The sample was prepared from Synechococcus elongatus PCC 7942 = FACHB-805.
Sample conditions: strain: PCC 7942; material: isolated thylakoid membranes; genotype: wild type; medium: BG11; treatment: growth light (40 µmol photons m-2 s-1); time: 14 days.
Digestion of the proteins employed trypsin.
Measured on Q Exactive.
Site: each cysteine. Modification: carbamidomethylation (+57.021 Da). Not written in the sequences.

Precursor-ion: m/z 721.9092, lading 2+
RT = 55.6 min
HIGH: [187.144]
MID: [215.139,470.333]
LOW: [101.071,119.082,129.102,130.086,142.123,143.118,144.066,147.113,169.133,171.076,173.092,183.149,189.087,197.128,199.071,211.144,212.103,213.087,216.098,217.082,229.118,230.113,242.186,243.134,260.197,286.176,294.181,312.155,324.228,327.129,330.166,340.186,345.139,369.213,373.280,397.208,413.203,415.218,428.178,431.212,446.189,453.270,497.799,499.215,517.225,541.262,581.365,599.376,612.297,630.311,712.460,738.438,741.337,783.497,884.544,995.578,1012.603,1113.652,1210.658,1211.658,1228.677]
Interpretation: TIDTQTALEPLLK (high, 99%)
Elemental formula: C64H111N15O22 | Calculated monoisotopic mass: 1441.8028 Da | Backbone bonds with an ion: 11 of 12 | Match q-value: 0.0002 | Observed mass: 1441.804 Da | Stretches of unproven order: T1-I2
Peak labels:
101.071: imm. Q
129.102: y1-H2O
130.086: y1-NH3
147.113: y1
173.092: int. TA
183.149: int. PL-CO
187.144: a2
189.087: int. DT-CO
197.128: b2-H2O
199.071: int. DT-H2O
211.144: int. PL
212.103: int. TQ-H2O
215.139: b2
217.082: int. DT
229.118: int. ID
230.113: int. TQ
242.186: y2-H2O
243.134: int. LE
260.197: y2
286.176: int. TAL
312.155: b3-H2O
324.228: int. PLL
327.129: int. DTQ-H2O
330.166: b3
340.186: int. LEP
345.139: int. DTQ
373.280: y3
413.203: b4-H2O
415.218: int. TALE
431.212: b4
446.189: int. DTQT
453.270: int. LEPL
470.333: y4
497.799: y9-H2O++
541.262: b5-H2O
581.365: y5-H2O
599.376: y5
712.460: y6
783.497: y7
884.544: y8
995.578: y9-NH3
1012.603: y9
1113.652: y10
1210.658: y11-H2O
1211.658: y11-NH3
1228.677: y11